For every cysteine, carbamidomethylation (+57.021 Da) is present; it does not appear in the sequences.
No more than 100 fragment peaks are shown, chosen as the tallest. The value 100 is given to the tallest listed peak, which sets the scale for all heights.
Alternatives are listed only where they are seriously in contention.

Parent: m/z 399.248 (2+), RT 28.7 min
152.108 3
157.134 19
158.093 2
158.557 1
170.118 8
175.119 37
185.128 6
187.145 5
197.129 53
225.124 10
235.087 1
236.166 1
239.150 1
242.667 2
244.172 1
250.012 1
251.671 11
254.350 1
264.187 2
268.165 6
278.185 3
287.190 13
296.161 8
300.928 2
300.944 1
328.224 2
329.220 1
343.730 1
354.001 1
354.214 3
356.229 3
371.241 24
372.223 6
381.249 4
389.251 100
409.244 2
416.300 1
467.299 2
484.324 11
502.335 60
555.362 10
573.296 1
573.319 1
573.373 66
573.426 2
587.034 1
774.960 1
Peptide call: (-17.03)-QLAITLR
Conf.: 95%
Modifications: cyclisation to pyroglutamate on the N-terminus; Chemical formula: C36H64N10O10; Calculated mass: 796.4807 Da; Share of listed intensity explained: 91%; Bond coverage: 5 of 6; Residues the ladder does not order: T5-L6
Assignments:
m/z 157.134: internal-LA-CO
m/z 158.093: y1-NH3
m/z 175.119: y1
m/z 185.128: internal-LA
m/z 197.129: a2
m/z 225.124: b2
m/z 242.667: y4-H2O++
m/z 251.671: y4++
m/z 268.165: a3
m/z 278.185: y5-H2O++
m/z 287.190: y5++
m/z 296.161: b3
m/z 328.224: internal-ITL
m/z 343.730: y6++
m/z 371.241: y3-H2O
m/z 372.223: y3-NH3
m/z 381.249: a4
m/z 389.251: y3
m/z 409.244: b4
m/z 484.324: y4-H2O
m/z 502.335: y4
m/z 555.362: y5-H2O
m/z 573.373: y5

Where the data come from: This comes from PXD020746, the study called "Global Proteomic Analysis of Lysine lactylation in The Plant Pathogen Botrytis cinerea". Experimental condition: organism: Botrytis cinerea; strain: B05.10; material: mycelium; genotype: wild type; medium: YEPD; extract: anti-lactyllysine enriched tryptic peptides. The enzyme used for digestion was trypsin. Fragmentation by HCD; spectra measured on Q Exactive HF.